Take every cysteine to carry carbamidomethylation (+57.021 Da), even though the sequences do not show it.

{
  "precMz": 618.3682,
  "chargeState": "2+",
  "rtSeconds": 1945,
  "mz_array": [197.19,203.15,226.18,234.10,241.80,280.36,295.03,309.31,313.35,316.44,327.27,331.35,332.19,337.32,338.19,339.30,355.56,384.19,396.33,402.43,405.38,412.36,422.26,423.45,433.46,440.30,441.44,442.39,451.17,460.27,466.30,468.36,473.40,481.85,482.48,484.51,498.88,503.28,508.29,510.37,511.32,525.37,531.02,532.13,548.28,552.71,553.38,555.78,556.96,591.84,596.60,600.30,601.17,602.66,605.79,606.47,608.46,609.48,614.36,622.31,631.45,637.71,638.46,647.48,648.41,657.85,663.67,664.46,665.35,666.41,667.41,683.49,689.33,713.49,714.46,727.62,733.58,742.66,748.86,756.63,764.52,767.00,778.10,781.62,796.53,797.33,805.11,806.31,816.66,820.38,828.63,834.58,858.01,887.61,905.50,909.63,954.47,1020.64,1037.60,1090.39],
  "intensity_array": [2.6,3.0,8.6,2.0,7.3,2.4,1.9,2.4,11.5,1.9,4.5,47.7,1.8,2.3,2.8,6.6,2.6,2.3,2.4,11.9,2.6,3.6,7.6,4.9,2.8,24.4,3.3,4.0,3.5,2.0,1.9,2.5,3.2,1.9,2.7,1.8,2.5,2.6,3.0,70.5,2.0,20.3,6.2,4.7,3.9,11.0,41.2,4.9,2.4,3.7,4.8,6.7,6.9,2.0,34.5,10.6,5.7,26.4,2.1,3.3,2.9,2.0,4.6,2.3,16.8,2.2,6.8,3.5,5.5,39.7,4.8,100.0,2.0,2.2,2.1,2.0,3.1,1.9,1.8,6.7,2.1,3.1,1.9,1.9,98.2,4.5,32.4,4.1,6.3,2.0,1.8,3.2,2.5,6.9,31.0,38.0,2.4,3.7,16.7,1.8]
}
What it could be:
1) TPQLIIPAAPSK - high, 99%
Mods: none
Theoretical neutral mass: 1234.7285 Da
Mass error: -5.4 ppm
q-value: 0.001
Observed mass: 1234.722 Da
Order not fixed by the main ion series: T1-P2, S11-K12
Peaks accounted for:
234.10 y2 +SK
331.35 y3 +P
402.43 y4 +A
473.40 y5 +A
683.49 y7 +IP
796.53 y8 +I
909.63 y9 +L
1037.60 y10 +Q
327.27 b3 +TPQ
440.30 b4 +L
553.38 b5 +I
666.41 b6 +I
834.58 b8 +PA
905.50 b9 +A
313.35 y3-H2O
1020.64 y10-NH3
510.37 y10-H2O^2
422.26 b4-H2O
648.41 b6-H2O
887.61 b9-H2O
412.36 a4
525.37 a5
638.46 a6
609.48 precursor-H2O^2
441.44 b4 M+1
667.41 b6 M+1
797.33 y8 M+1

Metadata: The biological source of the sample is Arabidopsis thaliana. The study examines autophosphorylation sites of recombinant Arabidopsis phototropin2 (Phot2). Wild-type Phot2 or a kinase-dead derivative (Phot2-DN) was incubated with ATP under different conditions, such as blue light or darkness, and then analysed for phosphorylation. Sample conditions: material: recombinant phototropin2 protein; genotype: wild type Phot2. The digest was prepared with trypsin. MS/MS on LTQ Orbitrap, fragmentation by CID. Low-resolution MS/MS; allow 0.5 m/z on fragment masses.